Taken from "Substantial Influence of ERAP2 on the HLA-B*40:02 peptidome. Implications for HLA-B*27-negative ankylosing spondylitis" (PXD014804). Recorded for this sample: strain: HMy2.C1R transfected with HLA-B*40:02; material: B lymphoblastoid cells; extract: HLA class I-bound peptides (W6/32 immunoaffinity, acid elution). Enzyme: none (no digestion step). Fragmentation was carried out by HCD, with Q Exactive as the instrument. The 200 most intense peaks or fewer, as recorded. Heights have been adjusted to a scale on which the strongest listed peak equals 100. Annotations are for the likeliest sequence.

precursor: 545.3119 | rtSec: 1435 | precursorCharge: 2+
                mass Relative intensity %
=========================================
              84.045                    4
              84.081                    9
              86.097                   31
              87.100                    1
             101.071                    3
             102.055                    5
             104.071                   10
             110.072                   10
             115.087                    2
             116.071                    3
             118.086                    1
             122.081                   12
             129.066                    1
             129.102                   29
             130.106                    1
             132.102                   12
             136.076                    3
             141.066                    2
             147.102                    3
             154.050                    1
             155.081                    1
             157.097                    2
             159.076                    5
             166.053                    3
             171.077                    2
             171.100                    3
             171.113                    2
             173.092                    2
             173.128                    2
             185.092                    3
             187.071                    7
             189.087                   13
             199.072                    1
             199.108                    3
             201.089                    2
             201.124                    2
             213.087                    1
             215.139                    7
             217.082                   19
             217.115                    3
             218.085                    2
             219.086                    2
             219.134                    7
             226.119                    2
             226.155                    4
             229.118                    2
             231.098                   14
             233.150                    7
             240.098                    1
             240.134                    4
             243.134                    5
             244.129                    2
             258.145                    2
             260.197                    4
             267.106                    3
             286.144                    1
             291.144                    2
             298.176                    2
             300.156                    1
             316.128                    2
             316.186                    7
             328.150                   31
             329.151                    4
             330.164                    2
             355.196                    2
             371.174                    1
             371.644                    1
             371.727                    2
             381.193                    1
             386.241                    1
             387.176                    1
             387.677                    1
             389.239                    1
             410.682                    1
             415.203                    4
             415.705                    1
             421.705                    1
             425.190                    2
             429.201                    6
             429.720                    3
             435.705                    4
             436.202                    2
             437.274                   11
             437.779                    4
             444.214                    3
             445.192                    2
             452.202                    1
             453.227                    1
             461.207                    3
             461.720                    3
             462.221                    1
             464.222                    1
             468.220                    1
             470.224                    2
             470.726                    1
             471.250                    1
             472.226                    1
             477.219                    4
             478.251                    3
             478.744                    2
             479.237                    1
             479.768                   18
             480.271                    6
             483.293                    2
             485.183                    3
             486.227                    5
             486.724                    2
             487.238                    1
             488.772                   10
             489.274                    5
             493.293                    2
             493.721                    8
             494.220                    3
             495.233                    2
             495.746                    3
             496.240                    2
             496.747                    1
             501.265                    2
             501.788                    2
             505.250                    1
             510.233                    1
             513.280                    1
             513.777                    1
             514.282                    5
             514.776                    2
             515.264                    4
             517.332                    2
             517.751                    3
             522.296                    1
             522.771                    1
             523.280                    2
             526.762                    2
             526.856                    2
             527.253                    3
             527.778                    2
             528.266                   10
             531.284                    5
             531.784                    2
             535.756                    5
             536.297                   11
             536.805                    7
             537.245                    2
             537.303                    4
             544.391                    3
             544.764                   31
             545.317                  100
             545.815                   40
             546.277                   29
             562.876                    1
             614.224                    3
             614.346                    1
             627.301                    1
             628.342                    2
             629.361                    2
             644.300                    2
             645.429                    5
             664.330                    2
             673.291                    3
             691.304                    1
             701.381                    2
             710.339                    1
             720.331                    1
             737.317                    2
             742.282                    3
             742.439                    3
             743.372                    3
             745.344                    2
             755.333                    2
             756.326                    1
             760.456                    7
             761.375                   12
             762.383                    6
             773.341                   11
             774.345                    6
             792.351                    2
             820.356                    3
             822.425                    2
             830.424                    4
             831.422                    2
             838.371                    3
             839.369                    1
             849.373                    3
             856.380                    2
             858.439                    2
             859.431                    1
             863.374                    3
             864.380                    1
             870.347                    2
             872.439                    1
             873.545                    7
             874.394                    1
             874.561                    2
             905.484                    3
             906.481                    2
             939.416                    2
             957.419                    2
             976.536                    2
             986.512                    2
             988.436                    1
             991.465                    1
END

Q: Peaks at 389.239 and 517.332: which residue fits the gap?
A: The separation is 128.093, consistent with lysine (K) at residue mass 128.095.

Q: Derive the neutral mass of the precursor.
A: 1088.609 Da, which is the difference m/z − 1.00728 multiplied by 2.

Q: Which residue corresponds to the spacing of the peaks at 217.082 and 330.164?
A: The interval measures 113.082 and matches leucine or isoleucine (L/I), residue mass 113.084.

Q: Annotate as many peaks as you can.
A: 84.045 -> imm(E-18), 84.081 -> imm(K-17), 86.097 -> imm(L/I), 87.100 -> imm(L/I) isotope, 102.055 -> imm(E), 132.102 -> y(1), 189.087 -> a(2), 199.072 -> b(2)-18, 217.082 -> b(2), 218.085 -> b(2) isotope, 260.197 -> y(2), 330.164 -> b(3), 371.727 -> y(6)-18^2+, 386.241 -> internal-KKE, 389.239 -> y(3), 437.274 -> y(7)^2+, 437.779 -> y(7)^2+ isotope, 445.192 -> b(4), 471.250 -> b(8)-17^2+, 479.768 -> b(8)^2+, 480.271 -> b(8)^2+ isotope, 501.265 -> internal-DKKE, 517.332 -> y(4), 645.429 -> y(5), 701.381 -> b(6), 742.439 -> y(6)-18, 760.456 -> y(6), 830.424 -> b(7), 831.422 -> b(7) isotope, 873.545 -> y(7)

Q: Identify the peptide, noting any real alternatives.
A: SELDKKEKI
Certainty: 99%

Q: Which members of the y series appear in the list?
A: y1, y2, y3, y4, y5, y6 and y7.

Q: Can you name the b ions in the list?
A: b2, b3, b4, b6, b7 and b8.

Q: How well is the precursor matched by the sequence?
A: A theoretical m/z of 545.3111 puts the error at +1.4 ppm.